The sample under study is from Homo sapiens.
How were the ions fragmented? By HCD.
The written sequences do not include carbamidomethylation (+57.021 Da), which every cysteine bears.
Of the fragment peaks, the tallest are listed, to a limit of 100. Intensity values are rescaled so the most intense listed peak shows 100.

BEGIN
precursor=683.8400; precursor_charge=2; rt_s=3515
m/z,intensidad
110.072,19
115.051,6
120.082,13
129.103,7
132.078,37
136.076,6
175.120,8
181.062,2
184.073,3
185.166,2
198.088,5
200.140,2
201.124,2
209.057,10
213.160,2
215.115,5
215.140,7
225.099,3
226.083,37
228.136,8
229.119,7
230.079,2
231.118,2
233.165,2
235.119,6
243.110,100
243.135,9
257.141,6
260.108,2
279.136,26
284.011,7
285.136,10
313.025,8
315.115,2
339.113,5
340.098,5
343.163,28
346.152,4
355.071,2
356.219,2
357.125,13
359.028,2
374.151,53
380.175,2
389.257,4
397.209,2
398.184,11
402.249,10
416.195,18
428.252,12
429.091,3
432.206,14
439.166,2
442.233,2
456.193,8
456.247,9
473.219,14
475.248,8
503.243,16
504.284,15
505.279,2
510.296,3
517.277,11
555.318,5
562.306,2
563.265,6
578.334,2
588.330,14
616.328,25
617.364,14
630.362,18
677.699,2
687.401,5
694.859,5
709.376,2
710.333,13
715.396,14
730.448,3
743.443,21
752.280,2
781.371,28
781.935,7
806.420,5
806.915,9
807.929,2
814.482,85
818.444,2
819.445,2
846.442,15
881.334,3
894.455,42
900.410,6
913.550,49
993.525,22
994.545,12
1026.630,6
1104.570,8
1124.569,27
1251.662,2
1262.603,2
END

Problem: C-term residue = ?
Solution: Tyrosine, i.e. Y.

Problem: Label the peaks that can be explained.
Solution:
* 110.072 = imm. H
* 120.082 = imm. F
* 136.076 = imm. Y
* 215.115 = a2
* 225.099 = b2-H2O
* 226.083 = b2-NH3
* 243.110 = b2
* 279.136 = y2
* 357.125 = b3-NH3
* 374.151 = b3
* 398.184 = y3-H2O
* 416.195 = y3
* 432.206 = internal-FFH
* 456.193 = b4-NH3
* 473.219 = b4
* 503.243 = internal-AFFH
* 563.265 = y4
* 710.333 = y5
* 781.371 = y6
* 894.455 = y7
* 993.525 = y8
* 1124.569 = y9

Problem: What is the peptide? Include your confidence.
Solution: NQMVIAFFHPY
Conf.: 99%
Competing matches: none in contention

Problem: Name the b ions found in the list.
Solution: b2, b3 and b4.

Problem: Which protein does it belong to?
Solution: GDP-Man:Man(3)GlcNAc(2)-PP-Dol alpha-1,2-mannosyltransferase (ALG11, Q2TAA5), residues 61 to 71.